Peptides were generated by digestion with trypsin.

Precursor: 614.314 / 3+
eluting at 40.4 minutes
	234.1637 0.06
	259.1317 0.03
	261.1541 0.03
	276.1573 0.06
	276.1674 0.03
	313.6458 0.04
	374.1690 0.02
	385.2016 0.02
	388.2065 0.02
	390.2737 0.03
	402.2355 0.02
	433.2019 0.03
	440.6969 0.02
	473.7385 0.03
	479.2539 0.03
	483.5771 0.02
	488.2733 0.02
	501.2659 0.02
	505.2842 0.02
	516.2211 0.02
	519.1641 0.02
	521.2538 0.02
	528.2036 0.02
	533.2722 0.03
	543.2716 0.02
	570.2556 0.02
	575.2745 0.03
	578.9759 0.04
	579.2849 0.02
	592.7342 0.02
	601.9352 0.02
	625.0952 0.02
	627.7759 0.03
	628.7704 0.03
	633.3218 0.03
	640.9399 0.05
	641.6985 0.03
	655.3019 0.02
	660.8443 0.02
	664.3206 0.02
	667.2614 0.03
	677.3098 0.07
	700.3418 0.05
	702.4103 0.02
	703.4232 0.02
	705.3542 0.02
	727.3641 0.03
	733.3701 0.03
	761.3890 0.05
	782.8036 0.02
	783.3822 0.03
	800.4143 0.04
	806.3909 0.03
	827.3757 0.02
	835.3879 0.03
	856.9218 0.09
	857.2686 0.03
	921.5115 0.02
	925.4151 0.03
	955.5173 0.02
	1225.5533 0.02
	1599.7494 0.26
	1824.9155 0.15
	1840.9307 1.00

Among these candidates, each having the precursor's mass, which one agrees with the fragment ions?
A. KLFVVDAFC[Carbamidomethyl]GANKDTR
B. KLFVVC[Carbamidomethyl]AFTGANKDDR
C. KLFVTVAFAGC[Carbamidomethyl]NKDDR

Best fit: A
Compare the matched b and y ions: 10 for A, 5 for B and 4 for C.

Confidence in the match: 99%
Peak assignments: 276.1674: y2, 633.3218: y5, 761.3890: y7, 570.2556: y10²⁺, 627.7759: y11²⁺, 677.3098: y12²⁺, 1599.7494: y14, 856.9218: y15²⁺, 702.4103: b6, 783.3822: b14²⁺, 374.1690: y3-NH3, 501.2659: y4-H2O, 1840.9307: prec, 433.2019: int VDAF